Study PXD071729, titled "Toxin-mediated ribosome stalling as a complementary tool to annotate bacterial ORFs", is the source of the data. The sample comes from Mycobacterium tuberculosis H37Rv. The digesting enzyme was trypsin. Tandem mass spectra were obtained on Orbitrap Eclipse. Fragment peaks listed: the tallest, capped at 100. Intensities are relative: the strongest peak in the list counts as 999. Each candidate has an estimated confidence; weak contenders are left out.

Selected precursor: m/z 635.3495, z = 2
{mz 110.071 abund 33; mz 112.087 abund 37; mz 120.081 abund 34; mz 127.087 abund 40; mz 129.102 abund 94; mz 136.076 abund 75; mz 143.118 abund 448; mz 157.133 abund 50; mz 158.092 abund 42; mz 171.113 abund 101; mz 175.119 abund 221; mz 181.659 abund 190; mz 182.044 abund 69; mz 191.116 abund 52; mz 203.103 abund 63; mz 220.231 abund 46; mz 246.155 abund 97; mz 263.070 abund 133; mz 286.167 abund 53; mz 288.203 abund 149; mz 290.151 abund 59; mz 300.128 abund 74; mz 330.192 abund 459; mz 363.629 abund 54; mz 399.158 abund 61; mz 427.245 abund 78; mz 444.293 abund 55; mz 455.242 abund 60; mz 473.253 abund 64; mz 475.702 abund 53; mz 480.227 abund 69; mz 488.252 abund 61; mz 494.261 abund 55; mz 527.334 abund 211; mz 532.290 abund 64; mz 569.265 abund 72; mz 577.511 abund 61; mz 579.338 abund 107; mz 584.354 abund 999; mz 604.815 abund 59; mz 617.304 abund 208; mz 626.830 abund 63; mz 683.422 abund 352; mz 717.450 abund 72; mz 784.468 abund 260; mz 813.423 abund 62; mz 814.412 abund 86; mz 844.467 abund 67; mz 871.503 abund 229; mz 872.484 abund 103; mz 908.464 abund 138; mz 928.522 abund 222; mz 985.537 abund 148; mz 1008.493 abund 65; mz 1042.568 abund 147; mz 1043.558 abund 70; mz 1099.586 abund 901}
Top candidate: AVGGGGSTVGPAALR
Estimated confidence: almost certain
Modified residues: none
Elemental formula: C53H92N18O18
Precursor error: +0.6 ppm
Intensity explained: 58%
Backbone bonds with an ion: 11 of 14
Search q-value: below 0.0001
Taxon: Mycobacterium tuberculosis
Precursor neutral mass: 1268.684 Da
Peaks accounted for: y(6) (584.35), y(13) (1099.59), a(2) (143.12), y(7) (683.42), y(8) (784.47), y(9) (871.50), y(10) (928.52), y(1) (175.12), y(5) (527.33), y(2) (288.20), y(11) (985.54), y(12) (1042.57), b(2) (171.11), y(9)-H2O++ (427.25), b(8)-H2O (569.27), y(1)-NH3 (158.09), Imm-R-NH3 (112.09)